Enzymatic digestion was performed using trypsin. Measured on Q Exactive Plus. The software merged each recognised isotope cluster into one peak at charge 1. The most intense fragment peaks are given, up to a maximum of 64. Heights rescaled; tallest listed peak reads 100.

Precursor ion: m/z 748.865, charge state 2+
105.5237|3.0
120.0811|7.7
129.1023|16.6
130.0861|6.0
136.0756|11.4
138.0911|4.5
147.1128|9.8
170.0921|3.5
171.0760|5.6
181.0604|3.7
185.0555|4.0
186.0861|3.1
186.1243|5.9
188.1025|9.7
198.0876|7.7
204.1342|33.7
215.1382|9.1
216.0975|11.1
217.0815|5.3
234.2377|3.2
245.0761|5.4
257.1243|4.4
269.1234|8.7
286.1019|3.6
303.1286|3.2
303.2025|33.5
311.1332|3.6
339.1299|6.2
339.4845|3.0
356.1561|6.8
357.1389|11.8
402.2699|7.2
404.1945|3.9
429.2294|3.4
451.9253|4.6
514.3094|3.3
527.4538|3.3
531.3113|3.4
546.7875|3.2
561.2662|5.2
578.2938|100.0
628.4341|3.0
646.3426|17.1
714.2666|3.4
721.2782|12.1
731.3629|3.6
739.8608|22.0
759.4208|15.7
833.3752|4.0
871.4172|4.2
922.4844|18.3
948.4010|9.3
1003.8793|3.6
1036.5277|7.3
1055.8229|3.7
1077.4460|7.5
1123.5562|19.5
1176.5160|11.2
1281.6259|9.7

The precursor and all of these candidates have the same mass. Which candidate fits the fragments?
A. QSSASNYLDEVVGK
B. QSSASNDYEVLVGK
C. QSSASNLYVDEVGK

A. Match counts for b and y ions: 13 for A, 9 for B and 10 for C.

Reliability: 0.99
Fragment assignments:
y1	147.1128
y2	204.1342
y3	303.2025
y4	402.2699
y5	531.3113
y6	646.3426
y7	759.4208
y8	922.4844
y9	1036.5277
y10	1123.5562
y12	1281.6259
b2	216.0975
b3	303.1286
y1-H2O	129.1023
y1-NH3	130.0861
y2-H2O	186.1243
b2-H2O	198.0876
b3-NH3	286.1019
b4-H2O	356.1561
b4-NH3	357.1389
b7-NH3	721.2782
b8-H2O	833.3752
b9-H2O	948.4010
b10-H2O	1077.4460
b11-H2O	1176.5160
a2	188.1025
prec-H2O++	739.8608
internal-DE-CO	217.0815
internal-DE	245.0761
Imm-Y	136.0756